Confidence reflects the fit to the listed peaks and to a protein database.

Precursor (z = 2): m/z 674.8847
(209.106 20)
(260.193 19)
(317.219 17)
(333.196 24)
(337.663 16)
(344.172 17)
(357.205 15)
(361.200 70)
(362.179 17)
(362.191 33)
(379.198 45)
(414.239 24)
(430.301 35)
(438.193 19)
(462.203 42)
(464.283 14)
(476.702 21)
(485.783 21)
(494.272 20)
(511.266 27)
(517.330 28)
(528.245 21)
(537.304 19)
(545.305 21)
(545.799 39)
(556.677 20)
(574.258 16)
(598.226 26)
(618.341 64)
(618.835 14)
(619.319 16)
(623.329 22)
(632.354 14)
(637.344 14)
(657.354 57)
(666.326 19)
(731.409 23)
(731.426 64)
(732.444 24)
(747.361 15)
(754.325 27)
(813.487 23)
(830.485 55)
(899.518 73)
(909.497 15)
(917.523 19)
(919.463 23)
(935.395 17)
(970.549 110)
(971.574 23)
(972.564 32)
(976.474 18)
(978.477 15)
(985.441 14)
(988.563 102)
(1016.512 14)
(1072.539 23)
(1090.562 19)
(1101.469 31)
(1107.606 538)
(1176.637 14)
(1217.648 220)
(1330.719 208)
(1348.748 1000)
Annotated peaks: nothing assigned
Suggested sequence: unassigned

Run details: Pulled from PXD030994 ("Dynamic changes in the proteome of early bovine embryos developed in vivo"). This sample is of Bos taurus origin. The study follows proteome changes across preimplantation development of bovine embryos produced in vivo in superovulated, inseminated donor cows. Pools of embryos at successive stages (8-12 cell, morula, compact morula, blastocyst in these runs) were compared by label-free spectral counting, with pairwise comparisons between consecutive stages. The peptides come from proteins digested with trypsin. Acquisition instrument: timsTOF Pro.